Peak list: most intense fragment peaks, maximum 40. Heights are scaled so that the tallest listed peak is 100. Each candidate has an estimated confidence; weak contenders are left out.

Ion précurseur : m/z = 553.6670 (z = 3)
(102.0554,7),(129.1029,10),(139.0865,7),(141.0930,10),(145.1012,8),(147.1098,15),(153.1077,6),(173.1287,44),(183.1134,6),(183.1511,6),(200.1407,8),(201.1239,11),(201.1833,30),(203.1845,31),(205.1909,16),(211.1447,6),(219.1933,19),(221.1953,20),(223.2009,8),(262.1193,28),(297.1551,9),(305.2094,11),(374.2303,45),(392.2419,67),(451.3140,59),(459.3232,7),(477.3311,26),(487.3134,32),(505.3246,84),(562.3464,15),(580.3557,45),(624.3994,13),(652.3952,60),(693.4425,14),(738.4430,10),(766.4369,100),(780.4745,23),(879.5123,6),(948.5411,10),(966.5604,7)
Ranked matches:
1. (itraq8)-SIFNISLEK(itraq8), very high, 99%
PTMs: an iTRAQ 8-plex tag on the N-terminus and an iTRAQ 8-plex tag on K9
Share of listed intensity explained: 72%
Cleavages seen: 8 of 8
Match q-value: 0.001
Taxon: Capra hircus
Measured neutral mass: 1657.979 Da
Residues the ladder does not order: none
Marked peaks:
b4: 766.4369
b2: 505.3246
b1: 392.2419
b3: 652.3952
y1: 451.3140
y2: 580.3557
internal IS-28: 173.1287
b2-18: 487.3134
internal FN: 262.1193
a2: 477.3311
y4: 780.4745
y2-18: 562.3464
y3: 693.4425
a3: 624.3994
tag ion: 305.2094
internal IS: 201.1239
b6-18: 948.5411
a4: 738.4430
imm E: 102.0554
b6: 966.5604
internal IS-18: 183.1134
b5: 879.5123

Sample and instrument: Source species: Capra hircus. Experimental condition: strain: Anhui white goat; material: ovary; itraq mix: prepubertal and pubertal ovaries. Protein digestion was performed with trypsin. Note that the instrument was Q Exactive HF.